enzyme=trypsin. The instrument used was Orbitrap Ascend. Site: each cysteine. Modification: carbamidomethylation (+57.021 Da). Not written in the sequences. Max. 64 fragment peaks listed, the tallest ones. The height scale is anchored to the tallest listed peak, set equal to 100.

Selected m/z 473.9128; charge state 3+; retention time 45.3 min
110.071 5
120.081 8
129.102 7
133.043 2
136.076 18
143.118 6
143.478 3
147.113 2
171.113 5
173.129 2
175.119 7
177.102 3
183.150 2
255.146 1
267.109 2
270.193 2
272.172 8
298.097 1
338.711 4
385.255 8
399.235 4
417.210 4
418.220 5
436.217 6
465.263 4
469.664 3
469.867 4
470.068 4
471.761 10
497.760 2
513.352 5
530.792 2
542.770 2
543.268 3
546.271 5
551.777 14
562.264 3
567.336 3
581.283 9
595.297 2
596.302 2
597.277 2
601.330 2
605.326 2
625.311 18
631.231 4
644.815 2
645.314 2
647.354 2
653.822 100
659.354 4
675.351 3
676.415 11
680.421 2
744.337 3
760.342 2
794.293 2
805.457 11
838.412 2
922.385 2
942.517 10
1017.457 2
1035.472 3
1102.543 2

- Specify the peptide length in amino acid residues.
  Peptide length = 11 residues.

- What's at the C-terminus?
  The residue is arginine (R).

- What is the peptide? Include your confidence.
  IGFCHEYKLPR
Match confidence: 99%

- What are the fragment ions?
  653.82,y10^2
136.08,immonium Y
625.31,y9^2
551.78,y8^2
676.42,y5
805.46,y6
471.76,y7^2
942.52,y7
272.17,y2
120.08,immonium F
385.26,y3
175.12,y1
436.22,y10^3
143.12,a2
171.11,b2
110.07,immonium H
513.35,y4
417.21,y9^3
338.71,y5^2
543.27,y8-17^2
1035.47,b8
645.31,y10-17^2
133.04,immonium C(cam)
267.11,int HE
1102.54,y8
542.77,y8-18^2
1017.46,b8-18
644.82,y10-18^2
298.10,int CH
255.15,y2-17